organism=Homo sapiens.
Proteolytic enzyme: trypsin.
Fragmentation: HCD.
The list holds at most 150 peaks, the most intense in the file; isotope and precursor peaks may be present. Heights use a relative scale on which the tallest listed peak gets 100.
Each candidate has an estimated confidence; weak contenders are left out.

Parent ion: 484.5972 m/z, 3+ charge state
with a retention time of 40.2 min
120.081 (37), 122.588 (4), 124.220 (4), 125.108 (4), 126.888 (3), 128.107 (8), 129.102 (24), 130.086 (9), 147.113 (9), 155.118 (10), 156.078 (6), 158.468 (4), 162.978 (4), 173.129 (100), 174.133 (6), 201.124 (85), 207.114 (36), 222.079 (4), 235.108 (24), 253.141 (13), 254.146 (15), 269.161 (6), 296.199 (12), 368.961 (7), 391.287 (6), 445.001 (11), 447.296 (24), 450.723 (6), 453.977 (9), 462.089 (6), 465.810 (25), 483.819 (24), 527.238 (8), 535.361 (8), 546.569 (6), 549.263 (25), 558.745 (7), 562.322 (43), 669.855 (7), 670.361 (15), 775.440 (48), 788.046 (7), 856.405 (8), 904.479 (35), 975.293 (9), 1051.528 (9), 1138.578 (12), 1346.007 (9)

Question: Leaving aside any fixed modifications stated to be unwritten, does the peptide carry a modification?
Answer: No reportable modification.

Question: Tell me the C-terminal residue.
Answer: Lysine, symbol K.

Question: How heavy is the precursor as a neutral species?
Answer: In daltons, 1450.770, from (m/z − 1.00728) × 3.

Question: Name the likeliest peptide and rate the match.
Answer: LSISFENVDTAKK
Posterior probability: 99%

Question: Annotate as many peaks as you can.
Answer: 173.13 -> a2, 201.12 -> b2, 775.44 -> y7, 562.32 -> y5, 120.08 -> imm(F), 207.11 -> internal SF-CO, 904.48 -> y8, 129.10 -> y1-H2O, 447.30 -> y4, 235.11 -> internal SF, 1138.58 -> y10, 296.20 -> b3-H2O, 130.09 -> y1-NH3, 147.11 -> y1, 669.86 -> y12^2+, 174.13 -> a2 M+1

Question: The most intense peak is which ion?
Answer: m/z 173.129 is assigned as a2, that is, the first 2 residues (LS), charge 1+, minus CO.

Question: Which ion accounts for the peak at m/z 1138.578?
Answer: mz=1138.578; ion=y10; description=the last 10 residues (SFENVDTAKK), charge 1+